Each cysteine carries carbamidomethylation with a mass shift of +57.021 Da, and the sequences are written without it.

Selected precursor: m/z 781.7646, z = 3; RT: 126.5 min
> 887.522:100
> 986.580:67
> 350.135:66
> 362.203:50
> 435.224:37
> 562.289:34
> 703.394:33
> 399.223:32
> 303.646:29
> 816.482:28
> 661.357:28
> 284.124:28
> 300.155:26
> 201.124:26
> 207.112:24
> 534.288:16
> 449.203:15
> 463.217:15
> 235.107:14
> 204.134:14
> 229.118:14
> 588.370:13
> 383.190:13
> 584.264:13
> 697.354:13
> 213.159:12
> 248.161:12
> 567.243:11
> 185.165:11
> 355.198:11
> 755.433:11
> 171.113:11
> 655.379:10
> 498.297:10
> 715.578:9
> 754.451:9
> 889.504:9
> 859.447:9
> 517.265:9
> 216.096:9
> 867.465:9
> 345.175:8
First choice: YADIVVPEGVSNLVAIDLINTK
Posterior probability: 99%
Modified residues: none
Elemental formula: C106H175N25O34
Calculated mass: 2342.2733 Da
Bonds covered: 12 of 21
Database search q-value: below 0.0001
Source protein: Uridine kinase (udk, Q8DTG1)
Location: 179-200
Protein's organism: Streptococcus mutans
Measured neutral mass: 2342.272 Da
Order not fixed by the main ion series: Y1-A2, P7-L13, T21-K22
Ion assignments: 171.113: int(VA); 185.165: int(IV-CO); 201.124: int(DI-CO); 207.112: a2+; 213.159: int(IV); 216.096: int(NT); 229.118: int(DI); 235.107: b2+; 248.161: y2+; 284.124: int(PEG); 300.155: int(ADI); 345.175: y3-NH3+; 350.135: b3+; 362.203: y3+; 383.190: int(VPEG); 399.223: int(ADIV); 435.224: a4+; 463.217: b4+; 534.288: a5+; 562.289: b5+; 584.264: int(PEGVSN); 588.370: y5+; 661.357: b6+; 703.394: y6+; 816.482: y7+; 887.522: y8+; 986.580: y9+

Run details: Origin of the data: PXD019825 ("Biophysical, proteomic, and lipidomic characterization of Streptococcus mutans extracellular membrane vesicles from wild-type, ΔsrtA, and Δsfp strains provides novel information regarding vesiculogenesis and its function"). The biological material was derived from Streptococcus mutans serotype C. The sample: material: cytoplasmic membrane; medium: Terleckyj defined medium; genotype: srtA deletion. Digestion enzyme: trypsin. Mass spectrometer: Q Exactive HF.